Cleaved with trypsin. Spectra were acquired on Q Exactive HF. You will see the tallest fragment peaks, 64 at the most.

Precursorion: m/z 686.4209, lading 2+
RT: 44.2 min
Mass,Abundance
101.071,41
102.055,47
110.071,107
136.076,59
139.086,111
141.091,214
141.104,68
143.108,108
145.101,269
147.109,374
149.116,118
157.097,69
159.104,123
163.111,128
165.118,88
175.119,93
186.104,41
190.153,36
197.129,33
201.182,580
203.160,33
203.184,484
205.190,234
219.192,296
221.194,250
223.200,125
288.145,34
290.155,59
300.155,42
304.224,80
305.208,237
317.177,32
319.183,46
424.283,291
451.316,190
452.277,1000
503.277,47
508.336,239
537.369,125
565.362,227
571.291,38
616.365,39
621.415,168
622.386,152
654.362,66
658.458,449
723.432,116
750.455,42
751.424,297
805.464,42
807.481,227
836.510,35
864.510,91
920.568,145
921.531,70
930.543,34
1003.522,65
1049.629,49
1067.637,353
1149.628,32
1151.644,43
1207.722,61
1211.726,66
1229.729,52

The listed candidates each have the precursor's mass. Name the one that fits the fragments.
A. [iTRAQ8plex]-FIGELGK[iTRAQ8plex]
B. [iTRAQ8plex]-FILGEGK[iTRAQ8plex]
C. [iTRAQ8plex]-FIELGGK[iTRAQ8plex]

A.

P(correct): 99%
Explained peaks: {"452.277": "b1", "751.424": "b4", "424.283": "a1", "508.336": "y2", "305.208": "tag ion", "807.481": "y5", "565.362": "b2", "451.316": "y1", "621.415": "y3", "622.386": "b3", "920.568": "y6", "537.369": "a2", "723.432": "a4", "864.510": "b5", "921.531": "b6", "102.055": "imm. E", "750.455": "y4", "300.155": "int. IGE", "836.510": "a5"}